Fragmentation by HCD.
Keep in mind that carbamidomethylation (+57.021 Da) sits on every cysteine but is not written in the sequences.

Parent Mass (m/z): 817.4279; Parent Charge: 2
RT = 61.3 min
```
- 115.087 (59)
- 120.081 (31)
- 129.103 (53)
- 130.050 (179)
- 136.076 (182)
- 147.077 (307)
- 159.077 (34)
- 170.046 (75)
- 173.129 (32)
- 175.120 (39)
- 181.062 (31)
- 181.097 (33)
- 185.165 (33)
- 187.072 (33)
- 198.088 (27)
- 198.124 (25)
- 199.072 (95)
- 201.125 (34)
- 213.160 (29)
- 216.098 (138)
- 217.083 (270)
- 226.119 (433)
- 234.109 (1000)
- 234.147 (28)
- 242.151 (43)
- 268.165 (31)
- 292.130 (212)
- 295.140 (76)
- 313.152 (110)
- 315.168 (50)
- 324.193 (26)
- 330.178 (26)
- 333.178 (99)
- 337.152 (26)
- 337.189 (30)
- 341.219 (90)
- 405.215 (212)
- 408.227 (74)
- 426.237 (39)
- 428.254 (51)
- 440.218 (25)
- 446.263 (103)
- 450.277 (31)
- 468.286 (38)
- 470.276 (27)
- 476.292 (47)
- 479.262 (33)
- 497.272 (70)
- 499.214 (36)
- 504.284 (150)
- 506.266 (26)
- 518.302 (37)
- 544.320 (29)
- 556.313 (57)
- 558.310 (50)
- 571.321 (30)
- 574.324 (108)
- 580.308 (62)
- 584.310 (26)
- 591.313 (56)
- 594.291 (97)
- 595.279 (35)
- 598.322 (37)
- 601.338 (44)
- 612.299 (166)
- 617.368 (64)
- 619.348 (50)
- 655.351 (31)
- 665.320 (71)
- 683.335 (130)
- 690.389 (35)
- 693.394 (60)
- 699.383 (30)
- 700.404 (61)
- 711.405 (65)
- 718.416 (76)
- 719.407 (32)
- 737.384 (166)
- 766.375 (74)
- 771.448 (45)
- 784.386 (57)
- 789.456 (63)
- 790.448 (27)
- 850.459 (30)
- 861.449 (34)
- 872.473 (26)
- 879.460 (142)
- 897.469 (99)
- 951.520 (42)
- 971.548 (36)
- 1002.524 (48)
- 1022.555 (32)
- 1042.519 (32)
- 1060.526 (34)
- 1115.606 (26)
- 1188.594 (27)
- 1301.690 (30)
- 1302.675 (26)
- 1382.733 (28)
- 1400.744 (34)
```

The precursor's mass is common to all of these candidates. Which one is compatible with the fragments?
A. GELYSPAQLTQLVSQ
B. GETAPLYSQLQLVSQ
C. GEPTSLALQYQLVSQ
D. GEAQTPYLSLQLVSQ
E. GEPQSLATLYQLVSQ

Pick E, GEPQSLATLYQLVSQ. Compare the matched b and y ions: 10 for A, 10 for B, 12 for C, 10 for D and 17 for E.

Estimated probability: 0.99
Fragment ions: 234.109 = y2, 226.119 = int. PQ, 147.077 = y1, 217.083 = y2-NH3, 292.130 = int. YQ, 405.215 = int. LYQ, 136.076 = imm(Y), 130.050 = y1-NH3, 737.384 = y6, 612.299 = b6, 504.284 = int. YQLV, 879.460 = b9-H2O, 216.098 = y2-H2O, 683.335 = b7, 313.152 = int. PQS, 574.324 = y5, 446.263 = y4, 897.469 = b9, 333.178 = y3, 594.291 = b6-H2O, 341.219 = int. QLV, 295.140 = int. PQS-H2O, 766.375 = b8-H2O, 497.272 = int. PQSLA, 556.313 = y5-H2O, 784.386 = b8, 428.254 = y4-H2O, 315.168 = y3-H2O, 242.151 = int. QL, 951.520 = y8, 426.237 = int. PQSL, 598.322 = int. PQSLAT, 518.302 = int. LYQL, 499.214 = b5, 595.279 = b6-NH3, 1060.526 = b10, 201.125 = int. SL, 1400.744 = b13, 159.077 = a2, 187.072 = b2, 185.165 = int. LV-CO, 173.129 = int. SL-CO, 1022.555 = y9, 1042.519 = b10-H2O, 213.160 = int. LV, 1382.733 = b13-H2O, 1188.594 = b11, 506.266 = int. TLYQ, 584.310 = a6, 198.124 = int. PQ-CO